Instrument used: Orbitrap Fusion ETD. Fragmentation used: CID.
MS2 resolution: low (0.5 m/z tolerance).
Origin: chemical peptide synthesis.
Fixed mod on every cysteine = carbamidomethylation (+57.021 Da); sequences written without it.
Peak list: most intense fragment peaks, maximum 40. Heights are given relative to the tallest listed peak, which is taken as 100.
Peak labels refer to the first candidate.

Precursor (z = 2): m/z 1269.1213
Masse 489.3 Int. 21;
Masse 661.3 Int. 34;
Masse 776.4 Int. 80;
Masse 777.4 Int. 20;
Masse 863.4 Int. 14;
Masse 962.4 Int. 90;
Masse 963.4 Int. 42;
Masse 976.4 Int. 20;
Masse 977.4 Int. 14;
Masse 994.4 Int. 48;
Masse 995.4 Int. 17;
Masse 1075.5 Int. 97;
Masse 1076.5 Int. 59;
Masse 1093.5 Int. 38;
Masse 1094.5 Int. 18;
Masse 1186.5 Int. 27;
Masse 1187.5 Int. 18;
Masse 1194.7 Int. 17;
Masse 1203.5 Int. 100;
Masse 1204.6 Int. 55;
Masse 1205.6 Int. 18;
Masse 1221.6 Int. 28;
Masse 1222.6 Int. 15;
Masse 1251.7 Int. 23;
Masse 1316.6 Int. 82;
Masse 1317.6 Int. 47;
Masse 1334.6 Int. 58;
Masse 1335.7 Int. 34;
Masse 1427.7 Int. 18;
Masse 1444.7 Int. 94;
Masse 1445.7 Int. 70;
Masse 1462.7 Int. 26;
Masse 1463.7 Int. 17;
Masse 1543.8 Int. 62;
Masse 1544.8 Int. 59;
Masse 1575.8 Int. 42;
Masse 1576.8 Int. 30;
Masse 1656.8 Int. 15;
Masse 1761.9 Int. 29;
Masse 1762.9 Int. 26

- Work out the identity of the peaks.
  y4 (489.3); y6 (661.3); y7 (776.4); y8 (962.4); y9 (1075.5); y10 (1203.5); y11 (1316.6); y12 (1444.7); y13 (1543.8); y14 (1656.8); b8 (994.4); b9 (1093.5); b10 (1221.6); b11 (1334.6); b12 (1462.7); b13 (1575.8); b14 (1761.9); y10-NH3 (1186.5); y12-NH3 (1427.7); b7-H2O (863.4); b8-H2O (976.4); y7 isotope (777.4); y8 isotope (963.4); b8 isotope (995.4); y9 isotope (1076.5); b9 isotope (1094.5); y10-NH3 isotope (1187.5); y10 isotope (1204.6); b10 isotope (1222.6); y11 isotope (1317.6); b11 isotope (1335.7); y12 isotope (1445.7); b12 isotope (1463.7); y13 isotope (1544.8); b13 isotope (1576.8); b14 isotope (1762.9)

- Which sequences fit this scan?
  TMYLEDQIVQLQLWDTAGQER
Assignment confidence: 99%

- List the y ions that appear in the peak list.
  y4, y6, y7, y8, y9, y10, y11, y12, y13 and y14.

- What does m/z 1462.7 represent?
  The signal at m/z 1462.7 corresponds to b12, namely the first 12 residues (TMYLEDQIVQLQ), charge 1+.